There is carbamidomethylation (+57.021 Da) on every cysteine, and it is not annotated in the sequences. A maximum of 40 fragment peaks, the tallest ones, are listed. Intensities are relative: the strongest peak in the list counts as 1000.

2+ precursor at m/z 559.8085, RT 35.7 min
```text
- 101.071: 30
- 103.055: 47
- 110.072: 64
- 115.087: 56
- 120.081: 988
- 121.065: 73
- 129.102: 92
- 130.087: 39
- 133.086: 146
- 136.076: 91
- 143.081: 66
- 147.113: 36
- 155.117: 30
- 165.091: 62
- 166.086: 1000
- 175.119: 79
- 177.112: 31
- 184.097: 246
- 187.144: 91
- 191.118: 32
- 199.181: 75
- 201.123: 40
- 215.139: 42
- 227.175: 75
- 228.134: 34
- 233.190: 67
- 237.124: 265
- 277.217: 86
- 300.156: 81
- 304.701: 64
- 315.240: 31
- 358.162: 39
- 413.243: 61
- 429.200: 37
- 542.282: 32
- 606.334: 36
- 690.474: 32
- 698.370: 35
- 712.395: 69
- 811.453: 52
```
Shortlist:
* ILAK(succ)EGVAAF, 90%
Monoisotopic mass: 1117.6019 Da | Precursor error: +0.5 ppm | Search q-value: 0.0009 | Species: Mus musculus | Measured neutral mass: 1117.602 Da | Order taken from the database: A3-G6
Peak annotations: y1 (166.09); y2 (237.12); b2 (227.18); b6 (712.40); b7 (811.45); a2 (199.18); int. AA-CO (115.09); int. AA (143.08); int. GVA (228.13); int. AK(succ) (300.16); int. K(succ)E (358.16); int. LAK(succ) (413.24); int. AK(succ)E (429.20); int. LAK(succ)E (542.28); imm(F) (120.08)

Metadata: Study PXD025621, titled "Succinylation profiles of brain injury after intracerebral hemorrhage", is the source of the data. Species: Mus musculus. The study asks how lysine succinylation of brain proteins changes after intracerebral hemorrhage in mice. Hemorrhage was induced by collagenase injection into the left striatum, with saline-injected sham controls. Brain tissue was taken 3 days later for label-free quantitative succinylproteomics, with three biological replicates per group. Brain tissue lysed in urea buffer with nicotinamide and trichostatin A, trypsin-digested, succinyllysine peptides enriched with antibody beads, C18 ZipTip desalting; EASY-nLC 1200 reverse-phase gradient, Q Exactive HF(-X) data-dependent HCD, label-free quantification. Sample details: strain: C57BL/6; material: brain tissue; treatment: sham (saline injection); time: 3 days after surgery; extract: succinyllysine-enriched peptides. The protease used was trypsin. Instrument used: Q Exactive HF. Fragmentation used: HCD.